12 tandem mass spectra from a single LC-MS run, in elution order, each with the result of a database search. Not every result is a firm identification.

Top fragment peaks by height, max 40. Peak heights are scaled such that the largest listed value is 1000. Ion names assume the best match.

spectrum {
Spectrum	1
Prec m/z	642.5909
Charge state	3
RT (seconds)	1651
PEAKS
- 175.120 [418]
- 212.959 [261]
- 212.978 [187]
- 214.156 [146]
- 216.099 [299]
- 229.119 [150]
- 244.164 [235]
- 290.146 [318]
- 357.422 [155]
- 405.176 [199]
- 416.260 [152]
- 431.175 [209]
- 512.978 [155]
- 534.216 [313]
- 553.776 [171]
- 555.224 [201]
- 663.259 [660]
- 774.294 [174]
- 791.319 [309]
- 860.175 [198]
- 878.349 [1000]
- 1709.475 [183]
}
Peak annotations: y1 at 175.120 | internal SQ at 216.099 | internal VE at 229.119 | y2 at 290.146 | y3 at 405.176 | b4 at 431.175 | y4 at 534.216 | y5 at 663.259 | y6-NH3 at 774.294 | y6 at 791.319 | y7 at 878.349
Top candidate: SDVEEDGDTVSQEEDDR picked at isotope +1
Match probability: 99%
Elemental formula: C73H113N21O40
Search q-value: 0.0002

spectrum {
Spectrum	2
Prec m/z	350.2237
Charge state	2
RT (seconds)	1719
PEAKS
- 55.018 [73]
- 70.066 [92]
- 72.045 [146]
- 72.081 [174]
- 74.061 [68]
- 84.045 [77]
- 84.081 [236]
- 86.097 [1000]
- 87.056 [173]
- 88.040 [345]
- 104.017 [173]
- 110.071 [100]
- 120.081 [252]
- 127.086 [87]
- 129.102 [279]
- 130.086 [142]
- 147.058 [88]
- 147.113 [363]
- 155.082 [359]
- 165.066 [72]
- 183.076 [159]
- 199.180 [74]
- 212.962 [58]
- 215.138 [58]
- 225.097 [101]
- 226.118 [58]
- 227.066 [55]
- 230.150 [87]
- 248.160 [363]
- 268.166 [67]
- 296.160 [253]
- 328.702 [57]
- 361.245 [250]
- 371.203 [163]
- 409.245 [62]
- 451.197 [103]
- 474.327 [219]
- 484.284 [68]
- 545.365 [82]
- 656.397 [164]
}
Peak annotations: immonium T at 74.061 | immonium K-NH3 at 84.081 | immonium L/I at 86.097 | a2 at 127.086 | y1-H2O at 129.102 | y1-NH3 at 130.086 | y1 at 147.113 | b2 at 155.082 | internal LT at 215.138 | b3 at 226.118 | y2-H2O at 230.150 | y2 at 248.160 | internal T(-h2o)AL at 268.166 | y3 at 361.245 | y4 at 474.327 | y5 at 545.365
Top candidate: AT(-h2o)ALLTK
Match probability: 85%
Elemental formula: C32H58N8O9
Error: +0.2 ppm
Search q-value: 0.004

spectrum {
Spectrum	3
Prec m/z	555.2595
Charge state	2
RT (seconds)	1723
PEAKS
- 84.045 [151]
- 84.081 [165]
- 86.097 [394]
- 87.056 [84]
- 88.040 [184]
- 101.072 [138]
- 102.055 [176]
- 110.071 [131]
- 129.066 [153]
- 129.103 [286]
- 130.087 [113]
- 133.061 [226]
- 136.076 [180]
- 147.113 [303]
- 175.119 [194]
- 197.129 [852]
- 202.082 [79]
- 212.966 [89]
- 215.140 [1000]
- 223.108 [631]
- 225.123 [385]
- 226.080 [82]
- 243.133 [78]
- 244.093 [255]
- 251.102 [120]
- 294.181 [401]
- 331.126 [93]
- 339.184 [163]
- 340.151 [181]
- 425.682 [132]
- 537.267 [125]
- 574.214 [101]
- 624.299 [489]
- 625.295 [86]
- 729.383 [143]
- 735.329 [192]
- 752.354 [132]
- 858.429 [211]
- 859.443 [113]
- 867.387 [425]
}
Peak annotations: immonium E-H2O at 84.045 | immonium K-NH3 at 84.081 | immonium L/I at 86.097 | immonium N at 87.056 | immonium D at 88.040 | immonium Q at 101.072 | a1 at 102.055 | y1-H2O at 129.103 | y1-NH3 at 130.087 | y1 at 147.113 | internal SN at 202.082 | a2 at 215.140 | b2-H2O at 225.123 | b2 at 243.133 | internal DQ at 244.093 | y2 at 294.181 | internal DQS at 331.126 | b3-H2O at 340.151 | y7-NH3++ at 425.682 | y4 at 537.267 | y5 at 624.299 | y6-NH3 at 735.329 | y6 at 752.354 | y7 at 867.387
Top candidate: EIDQSNEFK
Match probability: 99%
Elemental formula: C47H72N12O19
Error: +0.7 ppm
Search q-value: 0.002
Peptide ends: one end was not made by the enzyme

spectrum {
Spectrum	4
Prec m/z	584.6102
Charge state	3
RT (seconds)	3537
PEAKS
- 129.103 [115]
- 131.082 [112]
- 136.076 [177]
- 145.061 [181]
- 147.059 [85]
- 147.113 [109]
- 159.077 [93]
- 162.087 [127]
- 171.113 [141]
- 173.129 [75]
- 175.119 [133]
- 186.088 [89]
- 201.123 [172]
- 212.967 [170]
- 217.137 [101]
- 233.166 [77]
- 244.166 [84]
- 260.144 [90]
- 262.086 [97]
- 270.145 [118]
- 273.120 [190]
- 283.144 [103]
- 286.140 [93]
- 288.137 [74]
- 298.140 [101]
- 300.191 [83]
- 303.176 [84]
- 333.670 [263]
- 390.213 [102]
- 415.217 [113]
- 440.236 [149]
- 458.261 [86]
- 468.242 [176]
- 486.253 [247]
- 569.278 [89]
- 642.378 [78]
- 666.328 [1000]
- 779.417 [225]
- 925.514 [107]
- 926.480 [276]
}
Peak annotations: no assignments
Top candidate: not identified

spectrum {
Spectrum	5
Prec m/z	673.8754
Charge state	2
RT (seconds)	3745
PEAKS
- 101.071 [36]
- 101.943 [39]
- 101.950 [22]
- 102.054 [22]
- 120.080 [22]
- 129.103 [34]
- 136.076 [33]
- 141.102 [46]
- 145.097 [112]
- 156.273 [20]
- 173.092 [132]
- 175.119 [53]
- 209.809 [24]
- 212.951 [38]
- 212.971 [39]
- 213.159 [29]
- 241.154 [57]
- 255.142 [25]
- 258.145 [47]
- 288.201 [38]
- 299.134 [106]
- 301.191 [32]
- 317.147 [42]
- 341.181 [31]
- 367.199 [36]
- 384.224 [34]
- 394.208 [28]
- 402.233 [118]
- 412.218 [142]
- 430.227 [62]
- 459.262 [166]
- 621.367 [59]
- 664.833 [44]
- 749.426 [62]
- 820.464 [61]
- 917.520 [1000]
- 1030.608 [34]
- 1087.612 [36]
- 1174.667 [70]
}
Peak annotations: immonium Q at 101.071 | immonium Y at 136.076 | a2 at 145.097 | b2 at 173.092 | y1 at 175.119 | internal SGL at 258.145 | y2 at 288.201 | b4-H2O at 299.134 | b4 at 317.147 | a5 at 402.233 | b5-H2O at 412.218 | b5 at 430.227 | y8++ at 459.262 | y5 at 621.367 | y6 at 749.426 | y7 at 820.464 | y8 at 917.520 | y9 at 1030.608 | y10 at 1087.612 | y11 at 1174.667
Top candidate: TASGLPAQGLYLR
Match probability: 99%
Elemental formula: C60H99N17O18
Error: +0.6 ppm
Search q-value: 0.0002
Peptide ends: one end was not made by the enzyme

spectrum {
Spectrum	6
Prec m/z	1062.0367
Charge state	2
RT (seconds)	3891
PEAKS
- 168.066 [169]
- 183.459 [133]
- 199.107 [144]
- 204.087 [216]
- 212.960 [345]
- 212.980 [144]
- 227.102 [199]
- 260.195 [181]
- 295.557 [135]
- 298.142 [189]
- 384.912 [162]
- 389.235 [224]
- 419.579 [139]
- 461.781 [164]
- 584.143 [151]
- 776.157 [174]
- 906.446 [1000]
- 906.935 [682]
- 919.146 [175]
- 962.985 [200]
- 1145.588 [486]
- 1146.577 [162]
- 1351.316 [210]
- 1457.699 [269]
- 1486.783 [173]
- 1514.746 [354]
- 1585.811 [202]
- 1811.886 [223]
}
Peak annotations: b2 at 199.107 | internal PE at 227.102 | y2 at 260.195 | internal PEA at 298.142 | y3 at 389.235 | y17++ at 906.446 | y18++ at 962.985 | y10 at 1145.588 | y14 at 1514.746 | y15 at 1585.811 | y17 at 1811.886
Top candidate: TPLPEAGPQSPC(pam)SLEGVEIK
Match probability: 90%
Elemental formula: C92H151N23O32S
Error: -1.3 ppm
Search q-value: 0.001
Peptide ends: one end was not made by the enzyme

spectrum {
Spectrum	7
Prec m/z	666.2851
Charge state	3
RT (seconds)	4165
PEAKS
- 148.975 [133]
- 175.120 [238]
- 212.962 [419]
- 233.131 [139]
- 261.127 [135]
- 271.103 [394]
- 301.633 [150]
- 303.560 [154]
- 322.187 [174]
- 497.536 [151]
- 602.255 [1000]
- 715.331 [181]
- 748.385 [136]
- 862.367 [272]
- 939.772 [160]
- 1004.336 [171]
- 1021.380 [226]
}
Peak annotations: internal IM(ox)-CO at 233.131 | internal IM(ox) at 261.127 | y2 at 271.103 | y5++ at 301.633 | y5 at 602.255 | y6 at 715.331 | y7 at 862.367 | b9 at 1021.380
Top candidate: YQQGGNEDEIM(ox)LPSFHD picked at isotope +1
Match probability: 90%
Elemental formula: C85H122N22O32S
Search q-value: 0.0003

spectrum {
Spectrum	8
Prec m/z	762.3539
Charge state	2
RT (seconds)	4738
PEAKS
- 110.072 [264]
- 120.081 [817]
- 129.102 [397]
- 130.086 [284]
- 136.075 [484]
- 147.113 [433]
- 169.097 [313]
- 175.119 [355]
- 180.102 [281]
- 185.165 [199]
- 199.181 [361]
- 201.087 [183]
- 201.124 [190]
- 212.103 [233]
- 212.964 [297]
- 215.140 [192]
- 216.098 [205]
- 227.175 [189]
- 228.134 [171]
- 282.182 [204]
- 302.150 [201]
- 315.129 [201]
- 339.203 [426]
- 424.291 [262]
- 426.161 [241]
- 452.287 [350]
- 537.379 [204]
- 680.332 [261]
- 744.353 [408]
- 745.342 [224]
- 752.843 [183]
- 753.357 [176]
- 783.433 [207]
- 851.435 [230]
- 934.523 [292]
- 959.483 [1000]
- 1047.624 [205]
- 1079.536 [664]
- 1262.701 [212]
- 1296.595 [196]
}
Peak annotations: immonium F at 120.081 | y1 at 175.119 | a2 at 216.098 | b3 at 315.129 | b4-H2O at 426.161 | parent-H2O++ at 752.843 | y6 at 851.435 | y8 at 1079.536
Top candidate: QDAEPMFWEITR picked at isotope +1
Match probability: 55%

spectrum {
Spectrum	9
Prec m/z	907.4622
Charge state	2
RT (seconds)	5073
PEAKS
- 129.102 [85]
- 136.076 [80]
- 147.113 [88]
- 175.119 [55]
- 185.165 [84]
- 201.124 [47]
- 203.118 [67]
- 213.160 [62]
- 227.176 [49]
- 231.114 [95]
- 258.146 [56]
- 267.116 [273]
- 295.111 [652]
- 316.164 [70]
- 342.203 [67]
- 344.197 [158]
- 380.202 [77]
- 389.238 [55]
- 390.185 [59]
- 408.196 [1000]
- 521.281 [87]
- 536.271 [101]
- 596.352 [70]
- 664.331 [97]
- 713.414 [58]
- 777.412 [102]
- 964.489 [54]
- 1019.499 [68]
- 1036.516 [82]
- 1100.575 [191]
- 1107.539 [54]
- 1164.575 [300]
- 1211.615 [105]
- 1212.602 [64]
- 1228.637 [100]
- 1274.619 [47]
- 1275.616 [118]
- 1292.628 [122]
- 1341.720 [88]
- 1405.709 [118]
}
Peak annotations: y1-H2O at 129.102 | y1 at 147.113 | y2-H2O at 258.146 | b7-H2O++ at 380.202 | y3 at 389.238 | y4 at 536.271 | y5 at 664.331 | y6-CH4SO at 713.414 | b7 at 777.412 | b9-NH3 at 1019.499 | b9 at 1036.516
Top candidate: MLHLQGPQMLQM(ox)LEK picked at isotope +1
Match probability: 85%
Elemental formula: C78H133N21O22S3
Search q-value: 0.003

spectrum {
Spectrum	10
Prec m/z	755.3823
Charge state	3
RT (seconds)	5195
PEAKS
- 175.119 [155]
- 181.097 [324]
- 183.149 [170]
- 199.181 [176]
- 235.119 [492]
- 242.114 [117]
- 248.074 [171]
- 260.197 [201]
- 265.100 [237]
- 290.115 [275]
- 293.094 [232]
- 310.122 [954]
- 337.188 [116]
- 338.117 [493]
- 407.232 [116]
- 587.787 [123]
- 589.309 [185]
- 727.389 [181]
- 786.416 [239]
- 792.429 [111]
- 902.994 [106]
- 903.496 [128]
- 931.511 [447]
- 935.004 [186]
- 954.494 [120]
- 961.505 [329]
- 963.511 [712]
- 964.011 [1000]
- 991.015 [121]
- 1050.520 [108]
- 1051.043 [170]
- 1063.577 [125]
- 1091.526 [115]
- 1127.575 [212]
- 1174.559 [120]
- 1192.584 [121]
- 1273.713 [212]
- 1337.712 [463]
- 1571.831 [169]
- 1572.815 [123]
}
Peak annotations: internal PH at 235.119 | internal GPS at 242.114 | y2 at 260.197 | a2 at 310.122 | b2 at 338.117 | y3 at 407.232 | y14++ at 786.416 | y7 at 792.429 | y18-CH4SO++ at 931.511 | y17++ at 935.004 | y18++ at 963.511 | y18++ 13C at 964.011 | y10-CH4SO at 1063.577 | y10 at 1127.575 | y12-CH4SO at 1273.713 | y12 at 1337.712 | y14 at 1571.831
Top candidate: YC(pam)GPSLPHPITSFSNALM(ox)LK picked at isotope +1
Match probability: 90%
Elemental formula: C102H159N25O29S2
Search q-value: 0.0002

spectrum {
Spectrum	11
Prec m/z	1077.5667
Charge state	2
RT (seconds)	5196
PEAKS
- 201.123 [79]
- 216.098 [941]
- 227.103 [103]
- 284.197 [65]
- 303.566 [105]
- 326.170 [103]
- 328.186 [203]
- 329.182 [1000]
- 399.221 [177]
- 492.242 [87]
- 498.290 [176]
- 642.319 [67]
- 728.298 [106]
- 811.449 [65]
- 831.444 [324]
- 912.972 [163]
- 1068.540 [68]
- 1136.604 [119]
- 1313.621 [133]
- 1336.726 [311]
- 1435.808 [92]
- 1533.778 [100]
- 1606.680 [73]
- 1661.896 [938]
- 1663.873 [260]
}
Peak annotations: y2-NH3 at 201.123 | b2 at 216.098 | internal PE at 227.103 | internal PEV at 326.170 | b3 at 329.182 | b4 at 492.242 | y14++ at 831.444 | y15++ at 912.972 | parent-NH3++ at 1068.540 | y9 at 1136.604 | y11 at 1336.726 | y12 at 1435.808 | y14 at 1661.896
Top candidate: SQLYPEVSLEEFRPFLAK picked at isotope +1
Match probability: 90%
Elemental formula: C101H153N23O29
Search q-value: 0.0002

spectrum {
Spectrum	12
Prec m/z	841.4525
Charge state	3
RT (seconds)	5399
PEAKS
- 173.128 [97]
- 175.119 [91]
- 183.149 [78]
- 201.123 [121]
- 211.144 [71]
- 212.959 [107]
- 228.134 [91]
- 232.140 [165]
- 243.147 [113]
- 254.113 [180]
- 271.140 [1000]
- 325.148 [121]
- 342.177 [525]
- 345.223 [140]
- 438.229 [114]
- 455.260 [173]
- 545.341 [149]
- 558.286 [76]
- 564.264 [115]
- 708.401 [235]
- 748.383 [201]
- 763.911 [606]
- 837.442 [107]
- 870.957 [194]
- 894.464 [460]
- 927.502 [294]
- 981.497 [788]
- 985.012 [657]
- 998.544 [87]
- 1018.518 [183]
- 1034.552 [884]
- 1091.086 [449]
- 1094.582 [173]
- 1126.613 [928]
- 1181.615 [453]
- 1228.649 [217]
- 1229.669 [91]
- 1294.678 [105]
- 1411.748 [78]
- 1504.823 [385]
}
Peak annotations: internal IS-CO at 173.128 | y1 at 175.119 | internal PL-CO at 183.149 | internal IS at 201.123 | internal PL at 211.144 | internal GVA at 228.134 | y2 at 232.140 | a3 at 243.147 | b3-NH3 at 254.113 | b3 at 271.140 | b4-NH3 at 325.148 | b4 at 342.177 | y3 at 345.223 | b5-NH3 at 438.229 | b5 at 455.260 | y5 at 545.341 | y6 at 708.401 | y7 at 837.442 | y16++ at 870.957 | y8 at 894.464 | y17++ at 927.502 | y9 at 981.497 | y18++ at 985.012 | b10 at 1018.518 | y19++ at 1034.552 | y20++ at 1091.086 | y10 at 1094.582 | y21++ at 1126.613 | y11 at 1181.615 | b12 at 1228.649 | y12 at 1294.678 | b14-NH3 at 1411.748 | y14 at 1504.823
Top candidate: NGVAIVDIVDPLISLSGEYSIIGR plus a sodium ion in place of a proton (+21.982 Da), site not determined
Match probability: 90%

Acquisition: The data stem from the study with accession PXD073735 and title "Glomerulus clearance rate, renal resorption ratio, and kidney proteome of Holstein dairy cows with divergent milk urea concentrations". The material is from Bos taurus. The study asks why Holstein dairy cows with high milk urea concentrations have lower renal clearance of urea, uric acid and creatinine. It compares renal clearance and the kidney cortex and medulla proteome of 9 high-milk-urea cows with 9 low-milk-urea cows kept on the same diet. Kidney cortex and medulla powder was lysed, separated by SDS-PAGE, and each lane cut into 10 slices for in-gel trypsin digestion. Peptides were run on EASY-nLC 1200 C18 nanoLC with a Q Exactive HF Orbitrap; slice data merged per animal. Proteolysis was carried out with trypsin. The data come from Q Exactive HF.